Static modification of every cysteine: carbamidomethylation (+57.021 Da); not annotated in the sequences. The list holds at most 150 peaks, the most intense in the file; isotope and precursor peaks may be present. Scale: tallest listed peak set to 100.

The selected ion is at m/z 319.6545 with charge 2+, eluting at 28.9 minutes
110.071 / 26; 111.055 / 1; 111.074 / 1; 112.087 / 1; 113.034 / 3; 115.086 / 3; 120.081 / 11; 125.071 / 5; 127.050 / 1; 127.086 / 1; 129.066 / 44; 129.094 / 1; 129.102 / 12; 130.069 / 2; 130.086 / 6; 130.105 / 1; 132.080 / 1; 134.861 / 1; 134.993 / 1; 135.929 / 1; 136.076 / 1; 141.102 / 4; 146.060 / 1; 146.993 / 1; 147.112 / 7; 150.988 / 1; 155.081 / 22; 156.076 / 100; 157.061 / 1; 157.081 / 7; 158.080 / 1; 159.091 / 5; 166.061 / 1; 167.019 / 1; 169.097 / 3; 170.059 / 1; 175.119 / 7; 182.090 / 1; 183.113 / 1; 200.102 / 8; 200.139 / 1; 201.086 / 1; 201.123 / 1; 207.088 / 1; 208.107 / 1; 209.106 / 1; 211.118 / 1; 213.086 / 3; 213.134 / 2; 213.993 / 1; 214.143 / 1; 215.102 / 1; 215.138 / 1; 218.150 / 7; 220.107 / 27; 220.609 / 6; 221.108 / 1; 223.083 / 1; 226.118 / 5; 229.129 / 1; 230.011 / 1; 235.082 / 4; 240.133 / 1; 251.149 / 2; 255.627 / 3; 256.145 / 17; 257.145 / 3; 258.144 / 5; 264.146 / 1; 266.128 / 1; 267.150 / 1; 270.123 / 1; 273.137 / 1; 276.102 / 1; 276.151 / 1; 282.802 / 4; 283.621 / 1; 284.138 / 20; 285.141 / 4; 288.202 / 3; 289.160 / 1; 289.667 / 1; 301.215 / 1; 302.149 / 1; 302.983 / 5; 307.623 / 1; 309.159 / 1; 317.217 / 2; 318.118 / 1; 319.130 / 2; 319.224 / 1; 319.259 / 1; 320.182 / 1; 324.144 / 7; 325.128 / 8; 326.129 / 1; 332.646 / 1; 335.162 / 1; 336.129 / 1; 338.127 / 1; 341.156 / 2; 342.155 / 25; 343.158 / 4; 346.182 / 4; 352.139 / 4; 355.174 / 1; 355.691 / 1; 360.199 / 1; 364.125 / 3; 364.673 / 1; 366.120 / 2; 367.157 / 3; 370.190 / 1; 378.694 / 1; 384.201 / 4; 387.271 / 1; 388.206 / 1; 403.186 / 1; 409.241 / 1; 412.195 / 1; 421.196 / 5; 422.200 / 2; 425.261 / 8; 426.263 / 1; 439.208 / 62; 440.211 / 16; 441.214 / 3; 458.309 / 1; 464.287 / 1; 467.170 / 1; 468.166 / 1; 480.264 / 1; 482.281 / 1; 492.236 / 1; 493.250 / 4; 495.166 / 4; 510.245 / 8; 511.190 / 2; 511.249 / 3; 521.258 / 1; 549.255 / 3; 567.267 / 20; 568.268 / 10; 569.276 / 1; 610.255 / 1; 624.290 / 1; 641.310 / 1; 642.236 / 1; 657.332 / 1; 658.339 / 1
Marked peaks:
H immonium: 110.071
b2-H2O: 111.055
H immonium iso1: 111.074
b2: 129.066
b2 iso1: 130.069
internal-AP-CO: 141.102
y1: 156.076
y1 iso1: 157.081
W immonium: 159.091
internal-AP: 169.097
b3-H2O: 182.090
b3: 200.102
internal-GAP: 226.118
y4^2: 255.627
y5^2: 284.138
y2-H2O: 324.144
y2: 342.155
y2 iso1: 343.158
internal-APW: 355.174
internal-GAPW: 412.195
y3-H2O: 421.196
y3-H2O iso1: 422.200
y3: 439.208
y3 iso1: 440.211
y3 iso2: 441.214
y4-H2O: 492.236
y4: 510.245
y4 iso1: 511.249
y5: 567.267
y5 iso1: 568.268
y5 iso2: 569.276
Assignment: AGAPWH (confidence 98%)
Mods: none; Elemental formula: C30H39N9O7; Backbone bonds with an ion: 5 of 5; Protein's organism: Homo sapiens; Observed mass: 637.294 Da; Order not fixed by the main ion series: none

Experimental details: Sample from Homo sapiens. Fragmentation was done with HCD.